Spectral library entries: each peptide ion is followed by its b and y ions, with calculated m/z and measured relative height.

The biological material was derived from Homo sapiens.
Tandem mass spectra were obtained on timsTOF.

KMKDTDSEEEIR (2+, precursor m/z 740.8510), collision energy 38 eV
260.143	54	b2
388.238	96	b3
417.246	100	y3
503.265	38	b4
604.312	55	b5
675.331	45	y5
719.339	54	b6
762.363	50	y6
877.390	47	y7
935.414	36	b8
978.437	6	y8
1093.464	24	y9
1193.499	38	b10
1221.559	45	y10
1352.600	33	y11

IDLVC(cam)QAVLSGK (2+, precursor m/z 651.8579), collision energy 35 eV
229.118	100	b2
342.202	86	b3
404.250	56	y4
503.319	82	y5
574.356	50	y6
601.301	67	b5
702.414	70	y7
800.397	52	b7
862.445	59	y8
961.514	55	y9
1189.625	42	y11

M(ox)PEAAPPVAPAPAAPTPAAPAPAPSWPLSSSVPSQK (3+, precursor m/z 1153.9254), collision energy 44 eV
445.175	67	b4
459.256	43	y4
516.212	54	b5
608.322	69	y11^2
700.364	61	y13^2
784.409	100	y15^2
809.386	41	b8
868.454	57	y17^2
880.423	53	b9
903.973	74	y18^2
988.018	68	y20^2
1029.557	25	y10
1048.513	59	b11
1087.068	41	y22^2
1216.603	8	b13
1287.640	21	b14
1567.812	9	y15
1656.867	72	y35^2

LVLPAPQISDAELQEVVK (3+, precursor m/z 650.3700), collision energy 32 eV
326.244	16	b3
422.742	100	y7^2
474.292	42	y4
494.334	45	b5
515.774	86	y9^2
602.351	35	y5
615.832	36	y11^2
715.435	32	y6
719.445	45	b7
728.388	48	y13^2
812.433	88	y15^2
844.477	14	y7
868.975	32	y16^2
915.515	39	y8
1030.542	44	y9
1117.573	28	y10
1234.668	7	b12

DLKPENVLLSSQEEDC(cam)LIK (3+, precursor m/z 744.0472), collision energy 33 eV
260.197	29	y2
373.281	59	y3
455.256	60	b8^2
511.798	38	b9^2
517.745	38	y8^2
533.312	38	y4
555.314	43	b10^2
583.309	39	b5
598.830	62	b11^2
604.777	32	y10^2
648.339	50	y5
661.319	49	y11^2
662.859	35	b12^2
697.352	49	b6
717.861	34	y12^2
727.380	80	b13^2
777.381	100	y6
796.420	93	b7
906.424	54	y7
909.504	62	b8
1001.512	32	y17^2
1022.588	40	b9
1034.482	12	y8
1109.620	41	b10
1121.514	80	y9
1208.546	36	y10
1321.630	51	y11

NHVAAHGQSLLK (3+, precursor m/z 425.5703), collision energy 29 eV
252.109	38	b2
344.170	61	b7^2
408.199	68	b8^2
422.215	12	b4
451.715	59	b9^2
493.252	54	b5
512.301	100	y10^2
645.393	38	y6
687.332	12	b7
815.391	50	b8

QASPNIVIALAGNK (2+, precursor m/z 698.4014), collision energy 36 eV
200.103	16	b2
287.135	15	b3
318.177	9	y3
389.214	29	y4
498.231	6	b5
502.298	23	y5
573.336	43	y6
611.315	14	b6
686.420	100	y7
710.383	15	b7
785.488	30	y8
823.467	18	b8
898.572	45	y9
1012.615	19	y10
1078.625	3	b11
1109.668	21	y11
1196.700	11	y12

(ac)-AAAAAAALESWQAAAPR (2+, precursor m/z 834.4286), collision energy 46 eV
256.129	38	b3
272.172	63	y2
327.166	16	b4
343.209	62	y3
398.203	71	b5
414.246	31	y4
469.241	32	b6
485.283	74	y5
540.278	100	b7
613.342	56	y6
782.404	38	b9
799.421	33	y7
886.453	58	y8
1015.496	48	y9
1128.580	26	y10
1254.611	40	b13
1270.654	28	y12
1412.728	35	y14

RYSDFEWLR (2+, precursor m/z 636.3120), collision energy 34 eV
320.172	52	b2
474.282	100	y3
522.231	86	b4
603.325	63	y4
669.299	81	b5
750.393	67	y5
798.342	59	b6
952.452	48	y7
984.421	64	b7
1097.505	12	b8
1115.516	84	y8

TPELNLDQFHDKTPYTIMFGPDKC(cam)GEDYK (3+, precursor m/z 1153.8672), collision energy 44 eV
310.176	100	y2
554.246	17	y4
555.277	43	b5
899.393	66	y7
911.447	69	b8
1446.603	49	y12

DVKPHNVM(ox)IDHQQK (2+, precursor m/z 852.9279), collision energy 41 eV
275.171	76	y2
343.198	72	b3
540.289	62	y4
577.309	70	b5
768.400	100	y6
790.421	33	b7
937.456	39	b8
1362.658	58	y11

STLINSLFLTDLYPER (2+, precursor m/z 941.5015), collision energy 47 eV
175.119	21	y1
302.171	42	b3
401.214	83	y3
415.255	17	b4
529.298	43	b5
564.278	100	y4
616.330	28	b6
677.362	33	y5
729.414	41	b7
792.389	43	y6
876.483	21	b8
893.436	39	y7
989.567	10	b9
1006.520	61	y8
1090.614	3	b10
1153.589	53	y9
1205.641	15	b11
1266.673	32	y10
1318.725	19	b12
1353.705	18	y11
1467.748	5	y12